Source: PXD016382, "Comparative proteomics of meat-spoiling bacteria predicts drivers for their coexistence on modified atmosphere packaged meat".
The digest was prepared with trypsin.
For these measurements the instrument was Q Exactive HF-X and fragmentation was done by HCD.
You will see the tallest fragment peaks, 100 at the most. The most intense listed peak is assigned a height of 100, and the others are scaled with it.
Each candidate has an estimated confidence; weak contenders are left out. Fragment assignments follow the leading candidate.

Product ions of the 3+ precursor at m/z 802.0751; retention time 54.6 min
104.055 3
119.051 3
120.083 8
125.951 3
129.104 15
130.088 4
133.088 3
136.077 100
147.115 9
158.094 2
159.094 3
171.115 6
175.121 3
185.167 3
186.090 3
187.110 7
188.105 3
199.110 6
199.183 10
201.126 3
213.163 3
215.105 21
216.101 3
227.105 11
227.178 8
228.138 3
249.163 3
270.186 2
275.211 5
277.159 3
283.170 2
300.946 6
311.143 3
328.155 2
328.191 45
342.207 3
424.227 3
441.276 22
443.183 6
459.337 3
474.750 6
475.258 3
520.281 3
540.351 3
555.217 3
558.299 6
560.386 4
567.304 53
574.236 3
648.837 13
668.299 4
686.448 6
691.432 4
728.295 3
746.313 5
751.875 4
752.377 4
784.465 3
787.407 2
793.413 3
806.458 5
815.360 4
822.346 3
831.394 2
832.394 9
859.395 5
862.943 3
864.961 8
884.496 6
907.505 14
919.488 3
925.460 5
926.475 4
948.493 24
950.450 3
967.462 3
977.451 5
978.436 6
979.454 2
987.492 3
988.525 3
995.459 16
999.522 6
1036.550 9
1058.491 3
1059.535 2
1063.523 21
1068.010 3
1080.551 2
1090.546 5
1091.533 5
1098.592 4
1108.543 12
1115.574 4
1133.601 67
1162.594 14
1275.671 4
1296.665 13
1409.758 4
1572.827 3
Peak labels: {"147.115": "y1", "275.211": "y2", "459.337": "y4", "560.386": "y5", "691.432": "y6", "806.458": "y7", "907.505": "y8", "1036.550": "y9", "1133.601": "y10", "567.304": "y10^2", "1296.665": "y11", "648.837": "y11^2", "1409.758": "y12", "1572.827": "y13", "1068.010": "y18^2", "171.115": "b2", "270.186": "b3", "832.394": "b8", "995.459": "b9", "1108.543": "b10", "129.104": "y1-18", "130.088": "y1-17", "558.299": "y10-18^2", "424.227": "b5-17", "668.299": "b7-17", "815.360": "b8-17", "977.451": "b9-18", "978.436": "b9-17", "967.462": "a9", "1080.551": "a10", "199.110": "internal PE-28", "227.105": "internal PE", "249.163": "internal YL-28", "277.159": "internal YL", "311.143": "internal FY", "328.155": "internal PET", "443.183": "internal PETD", "555.217": "internal DEFY", "104.055": "M immonium", "120.083": "F immonium", "136.077": "Y immonium"}
Interpretation: LGVGNDEFYLYPETDMTAIKK
Probability correct: 0.99
Runners-up: none
PTMs: none | Molecular formula: C109H166N24O35S | Theoretical neutral mass: 2403.1668 Da | Backbone bonds with an ion: 14 of 20 | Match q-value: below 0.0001 | Order taken from the database: L1-G2, G4-F8, A18-I19